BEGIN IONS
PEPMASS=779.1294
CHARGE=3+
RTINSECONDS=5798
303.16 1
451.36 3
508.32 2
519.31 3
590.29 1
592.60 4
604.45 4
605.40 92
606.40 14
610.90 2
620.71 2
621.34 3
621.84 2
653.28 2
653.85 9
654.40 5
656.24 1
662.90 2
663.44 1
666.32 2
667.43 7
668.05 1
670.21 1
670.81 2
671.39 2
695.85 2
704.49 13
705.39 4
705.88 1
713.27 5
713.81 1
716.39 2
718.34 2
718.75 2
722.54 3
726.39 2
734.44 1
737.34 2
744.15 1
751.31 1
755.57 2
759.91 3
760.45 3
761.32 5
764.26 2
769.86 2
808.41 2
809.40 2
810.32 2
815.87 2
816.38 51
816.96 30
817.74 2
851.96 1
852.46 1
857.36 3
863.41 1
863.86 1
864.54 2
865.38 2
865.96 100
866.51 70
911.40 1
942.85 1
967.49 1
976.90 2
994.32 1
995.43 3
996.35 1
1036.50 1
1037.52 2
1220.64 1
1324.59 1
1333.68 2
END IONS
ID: [+304.2071]-ILSTSGLDEIGQLVPGK[+304.2071], probability 99%
Monoisotopic mass: 2334.3656 Da
Matched intensity: 56%
Bond coverage: 7 of 16
Protein's organism: Streptomyces formicae
Neutral mass: 2334.366 Da
Fragment annotation:
ion	m/z
b14 2+	865.96
y3	605.40
b13 2+	816.38
y3 13C	606.40
y4	704.49
b10 2+	667.43
y4 13C	705.39
b12 2+	759.91
y1	451.36
b9 2+	610.90
y11 2+	737.34

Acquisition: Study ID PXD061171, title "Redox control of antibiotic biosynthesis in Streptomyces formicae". Taxonomy: Streptomyces formicae. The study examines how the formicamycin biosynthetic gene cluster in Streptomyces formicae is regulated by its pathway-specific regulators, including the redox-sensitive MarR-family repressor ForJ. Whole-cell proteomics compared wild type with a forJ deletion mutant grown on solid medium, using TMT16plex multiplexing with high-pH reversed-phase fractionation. Sample conditions: material: whole-cell biomass; medium: SFM agar; time: 5 days growth. The peptides come from proteins digested with trypsin. Instrument: Orbitrap Eclipse (fragmentation by CID). Fragments were measured at unit resolution, so match them within 0.5 m/z.